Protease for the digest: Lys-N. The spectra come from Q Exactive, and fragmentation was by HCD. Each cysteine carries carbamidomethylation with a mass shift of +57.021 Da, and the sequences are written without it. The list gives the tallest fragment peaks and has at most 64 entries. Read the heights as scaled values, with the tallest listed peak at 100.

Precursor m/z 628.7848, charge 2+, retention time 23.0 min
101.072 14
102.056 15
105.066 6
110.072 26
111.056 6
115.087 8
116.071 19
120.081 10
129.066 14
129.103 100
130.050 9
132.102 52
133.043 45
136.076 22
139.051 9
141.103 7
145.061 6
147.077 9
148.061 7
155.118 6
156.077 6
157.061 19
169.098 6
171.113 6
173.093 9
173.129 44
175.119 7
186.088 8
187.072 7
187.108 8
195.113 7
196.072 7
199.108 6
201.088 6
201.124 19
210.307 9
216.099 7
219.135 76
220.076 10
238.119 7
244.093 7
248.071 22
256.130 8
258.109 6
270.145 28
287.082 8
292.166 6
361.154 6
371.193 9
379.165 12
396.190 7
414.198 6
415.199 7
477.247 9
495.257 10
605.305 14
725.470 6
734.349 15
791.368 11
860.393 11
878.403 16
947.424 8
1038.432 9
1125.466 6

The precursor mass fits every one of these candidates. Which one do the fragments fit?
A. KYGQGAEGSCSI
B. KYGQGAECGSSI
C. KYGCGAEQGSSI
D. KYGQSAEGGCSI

Choice A, KYGQGAEGSCSI. Number of matched b and y ions: 12 for A, 8 for B, 5 for C and 8 for D.

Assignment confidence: high, 99%
Peak assignments: 101.072 = imm Q | 102.056 = imm E | 132.102 = y1 | 133.043 = imm C(cam) | 136.076 = imm Y | 201.124 = y2-H2O | 219.135 = y2 | 258.109 = internal GAE | 292.166 = b2 | 361.154 = y3-H2O | 379.165 = y3 | 396.190 = b8(2+) | 477.247 = b4 | 605.305 = b6 | 734.349 = b7 | 791.368 = b8 | 860.393 = b9-H2O | 878.403 = b9 | 1038.432 = b10 | 1125.466 = b11